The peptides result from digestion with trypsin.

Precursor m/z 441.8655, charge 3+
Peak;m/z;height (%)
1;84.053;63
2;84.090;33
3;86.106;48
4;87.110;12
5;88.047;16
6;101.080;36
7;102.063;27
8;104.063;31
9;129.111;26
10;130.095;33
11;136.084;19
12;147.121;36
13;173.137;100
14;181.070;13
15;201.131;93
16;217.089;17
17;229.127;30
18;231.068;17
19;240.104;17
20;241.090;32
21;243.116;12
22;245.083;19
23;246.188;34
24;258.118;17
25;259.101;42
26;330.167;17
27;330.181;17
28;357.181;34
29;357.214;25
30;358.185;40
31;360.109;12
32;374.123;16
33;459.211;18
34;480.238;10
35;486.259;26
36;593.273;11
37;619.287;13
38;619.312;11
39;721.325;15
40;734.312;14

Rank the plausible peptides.
SLEEMDDEEVK
Confidence: very strong

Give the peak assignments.
246.19 → y2
619.29 → y5
734.31 → y6
201.13 → b2
330.17 → b3
459.21 → b4
357.21 → y3-H2O
358.19 → y3-NH3
486.26 → y4-H2O
360.11 → DDE internal
374.12 → DEE internal

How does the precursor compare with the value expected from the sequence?
Theoretical m/z = 441.8589, thus error = +15.0 ppm.

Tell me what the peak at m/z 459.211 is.
The ion at m/z 459.211 is b4, corresponding to the first 4 residues (SLEE), charge 1+.